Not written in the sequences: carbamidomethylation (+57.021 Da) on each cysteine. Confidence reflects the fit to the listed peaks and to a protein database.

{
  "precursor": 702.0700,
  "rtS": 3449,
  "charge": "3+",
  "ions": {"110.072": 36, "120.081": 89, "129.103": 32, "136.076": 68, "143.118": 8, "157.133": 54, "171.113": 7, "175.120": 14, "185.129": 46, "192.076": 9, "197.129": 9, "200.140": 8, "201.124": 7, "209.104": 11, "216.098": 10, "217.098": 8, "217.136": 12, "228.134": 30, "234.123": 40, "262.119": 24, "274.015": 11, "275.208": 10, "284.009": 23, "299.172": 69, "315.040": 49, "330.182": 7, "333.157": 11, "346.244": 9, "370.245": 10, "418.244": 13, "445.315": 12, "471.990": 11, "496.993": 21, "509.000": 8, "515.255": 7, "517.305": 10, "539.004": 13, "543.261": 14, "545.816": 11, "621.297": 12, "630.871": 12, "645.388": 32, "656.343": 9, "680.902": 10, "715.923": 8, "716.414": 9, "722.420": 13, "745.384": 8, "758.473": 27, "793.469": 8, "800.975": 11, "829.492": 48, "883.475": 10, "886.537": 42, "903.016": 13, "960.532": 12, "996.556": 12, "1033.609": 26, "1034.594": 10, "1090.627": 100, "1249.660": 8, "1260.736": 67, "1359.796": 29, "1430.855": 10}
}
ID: LANFGGLAVGLGFGALAEVAKK as its M+1 isotope (0.80); or LAN(deam)FGGLAVGLGFGALAEVAKK (0.10)
A deamidated peptide is hard to tell from a heavier isotope of the unmodified one.
Source protein: Atypical kinase COQ8A, mitochondrial (COQ8A, Q8NI60)
Location: 214-235
Species: Homo sapiens
Matched peaks for the leading candidate:
120.081 → Imm-F
129.103 → y1-18
143.118 → internal GL-28
157.133 → a2
171.113 → internal GL
185.129 → b2
200.140 → internal AK
228.134 → internal GGL
234.123 → internal NF-28
262.119 → internal NF
275.208 → y2
299.172 → b3
333.157 → internal ANF
346.244 → y3
445.315 → y4
517.305 → y10^2
543.261 → b6-17
545.816 → y11^2
630.871 → y13^2
645.388 → y6
656.343 → b7-17
715.923 → y15^2
758.473 → y7
800.975 → y17^2
829.492 → y18^2
883.475 → b10-17
886.537 → y9
903.016 → y19^2
996.556 → b11-17
1033.609 → y10
1090.627 → y11
1260.736 → y13
1359.796 → y14
1430.855 → y15

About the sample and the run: The sample is from Homo sapiens. The protease here was trypsin. The peptide ions were fragmented by HCD.